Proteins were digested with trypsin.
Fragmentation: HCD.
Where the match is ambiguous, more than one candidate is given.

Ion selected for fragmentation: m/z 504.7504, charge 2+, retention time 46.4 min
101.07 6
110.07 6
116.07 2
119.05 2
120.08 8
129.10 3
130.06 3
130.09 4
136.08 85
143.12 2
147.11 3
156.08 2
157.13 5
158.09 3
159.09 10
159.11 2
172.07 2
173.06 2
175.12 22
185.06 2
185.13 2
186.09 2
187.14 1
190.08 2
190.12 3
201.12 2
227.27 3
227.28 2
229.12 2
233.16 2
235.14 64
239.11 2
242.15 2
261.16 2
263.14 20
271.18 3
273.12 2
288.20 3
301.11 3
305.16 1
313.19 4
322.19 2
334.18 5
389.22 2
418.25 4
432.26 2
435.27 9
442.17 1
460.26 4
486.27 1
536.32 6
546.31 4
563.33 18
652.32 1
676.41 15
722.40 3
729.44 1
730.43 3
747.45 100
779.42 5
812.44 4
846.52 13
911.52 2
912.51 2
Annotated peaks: 175.12 (y1 +R); 322.19 (y2 +F); 435.27 (y3 +I); 536.32 (y4 +T); 722.40 (y5 +W); 779.42 (y6 +G); 158.09 (y1-NH3); 305.16 (y2-NH3); 418.25 (y3-NH3); 120.08 (imm. F); 159.09 (imm. W)
Assignment: NDGWTIFR
Probability: 0.90
Modified residues: none; Elemental formula: C46H65N13O13; Calculated mass: 1007.4825 Da; Precursor mass error: +3.7 ppm; Explained intensity: 15%; Backbone bonds with an ion: 6 of 7; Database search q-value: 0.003; Precursor neutral mass: 1007.486 Da